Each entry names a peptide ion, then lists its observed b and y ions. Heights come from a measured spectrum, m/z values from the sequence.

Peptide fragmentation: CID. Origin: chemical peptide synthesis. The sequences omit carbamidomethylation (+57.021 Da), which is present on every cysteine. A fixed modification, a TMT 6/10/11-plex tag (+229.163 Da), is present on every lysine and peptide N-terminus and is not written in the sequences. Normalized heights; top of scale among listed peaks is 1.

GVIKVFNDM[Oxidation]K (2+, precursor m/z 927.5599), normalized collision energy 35
523.311 0.364 (y2)
666.408 0.182 (b8²⁺)
856.602 0.182 (b4)
899.449 0.182 (y5)
955.670 0.182 (b5)
1102.739 0.091 (b6)
1331.809 1.000 (b8)

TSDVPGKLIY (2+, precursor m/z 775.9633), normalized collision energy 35
331.218 0.040 (b1)
418.250 0.030 (b2)
460.294 0.010 (y6²⁺)
533.277 1.000 (b3)
572.342 0.250 (b7²⁺)
628.884 0.470 (b8²⁺)
632.345 0.270 (b4)
685.426 0.810 (b9²⁺)
729.398 0.020 (b5)
765.507 0.010 (y4)
786.419 0.010 (b6)
822.529 0.060 (y5)
919.581 0.540 (y6)
1018.650 0.640 (y7)
1133.677 0.030 (y8)
1143.677 0.010 (b7)
1220.709 0.080 (y9)

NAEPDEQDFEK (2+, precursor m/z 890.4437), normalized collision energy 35
344.213 0.180 (b1)
376.276 0.190 (y1)
415.250 0.210 (b2)
505.318 0.070 (y2)
544.293 0.810 (b3)
618.801 0.020 (y8²⁺)
641.346 0.020 (b4)
652.387 0.850 (y3)
756.373 0.650 (b5)
767.414 0.090 (y4)
895.472 0.040 (y5)
1013.474 0.050 (b7)
1024.515 0.520 (y6)
1128.501 0.610 (b8)
1139.542 0.040 (y7)
1236.595 1.000 (y8)
1275.569 0.040 (b9)
1365.637 0.090 (y9)
1404.612 0.150 (b10)
1436.674 0.110 (y10)

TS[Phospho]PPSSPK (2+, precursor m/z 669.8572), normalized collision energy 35
331.218 0.030 (b1)
376.276 0.090 (y1)
421.253 0.030 (y6²⁺)
473.328 0.390 (y2)
498.216 0.240 (b2)
504.752 0.020 (y7²⁺)
560.361 0.040 (y3)
595.269 0.050 (b3)
647.393 0.230 (y4)
744.445 0.020 (y5)
841.498 1.000 (y6)
866.386 0.020 (b6)
963.439 0.010 (b7)
1008.496 0.010 (y7)

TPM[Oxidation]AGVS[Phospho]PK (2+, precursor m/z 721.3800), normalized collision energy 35
331.218 0.090 (b1)
376.276 0.080 (y1)
428.271 0.010 (b2)
473.328 1.000 (y2)
507.748 0.070 (y7²⁺)
556.275 0.040 (y8²⁺)
575.306 0.040 (b3)
640.327 0.670 (y3)
646.343 0.060 (b4)
703.365 0.310 (b5)
739.395 0.020 (y4)
796.417 0.020 (y5)
802.433 0.060 (b6)
867.454 0.010 (y6)
969.431 0.030 (b7)
1014.489 0.030 (y7)
1066.484 0.020 (b8)
1111.542 0.070 (y8)

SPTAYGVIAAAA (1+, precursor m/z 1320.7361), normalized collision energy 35
515.303 0.030 (b3)
586.340 0.120 (b4)
749.403 0.250 (b5)
806.425 0.330 (b6)
905.493 0.810 (b7)
1004.541 0.030 (y11)
1018.577 0.850 (b8)
1089.614 0.870 (b9)
1160.651 1.000 (b10)
1231.688 0.890 (b11)